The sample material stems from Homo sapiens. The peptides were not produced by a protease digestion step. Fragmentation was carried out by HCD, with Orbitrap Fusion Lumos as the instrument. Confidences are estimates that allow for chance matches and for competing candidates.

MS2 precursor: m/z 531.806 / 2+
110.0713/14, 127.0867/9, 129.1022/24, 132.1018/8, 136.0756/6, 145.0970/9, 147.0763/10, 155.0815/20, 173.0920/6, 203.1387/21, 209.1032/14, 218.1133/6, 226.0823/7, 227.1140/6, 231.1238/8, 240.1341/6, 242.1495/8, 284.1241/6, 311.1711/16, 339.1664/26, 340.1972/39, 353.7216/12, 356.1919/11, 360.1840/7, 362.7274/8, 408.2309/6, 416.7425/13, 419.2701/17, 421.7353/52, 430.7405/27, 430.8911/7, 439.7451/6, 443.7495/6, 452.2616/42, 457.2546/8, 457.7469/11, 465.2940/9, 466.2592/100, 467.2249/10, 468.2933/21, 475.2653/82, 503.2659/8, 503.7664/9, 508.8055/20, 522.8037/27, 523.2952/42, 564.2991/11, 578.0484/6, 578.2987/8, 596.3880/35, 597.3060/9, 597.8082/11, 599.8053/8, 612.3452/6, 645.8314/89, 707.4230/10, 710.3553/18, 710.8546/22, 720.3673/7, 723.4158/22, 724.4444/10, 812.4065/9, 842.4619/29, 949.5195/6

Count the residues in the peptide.
It has 9 residues.

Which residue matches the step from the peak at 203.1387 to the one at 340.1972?
The gap is 137.0585, which matches histidine (H), residue mass 137.0589.

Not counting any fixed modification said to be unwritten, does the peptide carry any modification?
Reportable modification: yes; cyclisation to pyroglutamate on the N-terminus.

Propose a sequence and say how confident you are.
- (pyro)-QNLQKKHAL	99%

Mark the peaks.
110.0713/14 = imm. H, 127.0867/9 = unassigned, 129.1022/24 = unassigned, 132.1018/8 = y1, 136.0756/6 = unassigned, 145.0970/9 = unassigned, 147.0763/10 = unassigned, 155.0815/20 = unassigned, 173.0920/6 = unassigned, 203.1387/21 = y2, 209.1032/14 = int HA, 218.1133/6 = unassigned, 226.0823/7 = b2, 227.1140/6 = unassigned, 231.1238/8 = unassigned, 240.1341/6 = unassigned, 242.1495/8 = int LQ, 284.1241/6 = unassigned, 311.1711/16 = a3, 339.1664/26 = b3, 340.1972/39 = y3, 353.7216/12 = unassigned, 356.1919/11 = int NLQ, 360.1840/7 = unassigned, 362.7274/8 = y6^2, 408.2309/6 = unassigned, 416.7425/13 = unassigned, 419.2701/17 = y7^2, 421.7353/52 = b7-H2O^2, 430.7405/27 = b7^2, 430.8911/7 = unassigned, 439.7451/6 = unassigned, 443.7495/6 = unassigned, 452.2616/42 = unassigned, 457.2546/8 = b8-H2O^2, 457.7469/11 = b8-NH3^2, 465.2940/9 = int KKHA, 466.2592/100 = b8^2, 467.2249/10 = b4, 468.2933/21 = y4, 475.2653/82 = unassigned, 503.2659/8 = unassigned, 503.7664/9 = unassigned, 508.8055/20 = unassigned, 522.8037/27 = prec-H2O^2, 523.2952/42 = prec-NH3^2, 564.2991/11 = unassigned, 578.0484/6 = unassigned, 578.2987/8 = b5-NH3, 596.3880/35 = y5, 597.3060/9 = unassigned, 597.8082/11 = unassigned, 599.8053/8 = unassigned, 612.3452/6 = unassigned, 645.8314/89 = unassigned, 707.4230/10 = y6-NH3, 710.3553/18 = unassigned, 710.8546/22 = unassigned, 720.3673/7 = unassigned, 723.4158/22 = b6, 724.4444/10 = y6, 812.4065/9 = unassigned, 842.4619/29 = b7-H2O, 949.5195/6 = unassigned

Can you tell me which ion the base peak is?
The peak at m/z 466.2592 belongs to b8^2, i.e. the first 8 residues (QNLQKKHA), charge 2+.

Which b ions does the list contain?
b2, b3, b4, b6, b7 and b8.

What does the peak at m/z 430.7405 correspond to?
m/z 430.7405 represents b7^2, namely the first 7 residues (QNLQKKH), charge 2+.

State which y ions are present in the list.
y1, y2, y3, y4, y5, y6 and y7.